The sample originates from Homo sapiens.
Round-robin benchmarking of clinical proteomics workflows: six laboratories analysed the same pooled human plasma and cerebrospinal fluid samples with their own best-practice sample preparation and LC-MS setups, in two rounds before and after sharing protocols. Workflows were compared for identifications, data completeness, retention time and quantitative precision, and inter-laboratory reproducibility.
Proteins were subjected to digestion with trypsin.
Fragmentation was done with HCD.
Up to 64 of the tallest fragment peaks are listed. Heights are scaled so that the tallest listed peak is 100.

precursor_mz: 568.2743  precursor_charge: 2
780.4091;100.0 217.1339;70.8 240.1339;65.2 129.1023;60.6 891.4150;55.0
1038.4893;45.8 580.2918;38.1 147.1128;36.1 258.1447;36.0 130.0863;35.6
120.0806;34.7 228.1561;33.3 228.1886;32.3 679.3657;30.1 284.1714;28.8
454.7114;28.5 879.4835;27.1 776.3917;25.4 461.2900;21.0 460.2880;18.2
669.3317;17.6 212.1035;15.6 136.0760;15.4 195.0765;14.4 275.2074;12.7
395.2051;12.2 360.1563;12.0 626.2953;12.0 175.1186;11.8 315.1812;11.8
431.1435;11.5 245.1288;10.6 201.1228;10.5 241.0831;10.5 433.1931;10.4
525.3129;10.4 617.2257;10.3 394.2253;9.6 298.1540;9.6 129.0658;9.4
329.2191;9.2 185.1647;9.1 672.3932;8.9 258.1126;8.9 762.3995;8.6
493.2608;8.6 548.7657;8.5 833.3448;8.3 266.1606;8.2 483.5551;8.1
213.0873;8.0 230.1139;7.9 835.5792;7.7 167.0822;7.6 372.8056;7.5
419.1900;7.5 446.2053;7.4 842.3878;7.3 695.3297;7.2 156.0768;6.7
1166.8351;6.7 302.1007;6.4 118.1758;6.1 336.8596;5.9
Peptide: PFDGEEWKK
Posterior probability: 0.99
PTMs: none
Explained intensity: 35%
Backbone bonds with an ion: 6 of 8
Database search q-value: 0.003
Source protein: Contactin-1 (CNTN1, Q12860)
Residues: 748-756
Protein's organism: Homo sapiens
Observed mass: 1134.534 Da
Labelled peaks: y1 = 147.1128; y2 = 275.2074; y3 = 461.2900; y6 = 776.3917; y7 = 891.4150; y8 = 1038.4893; b2 = 245.1288; b3 = 360.1563; y1-H2O = 129.1023; y1-NH3 = 130.0863; a2 = 217.1339; internal DGE = 302.1007; internal DGEE = 431.1435; imm F = 120.0806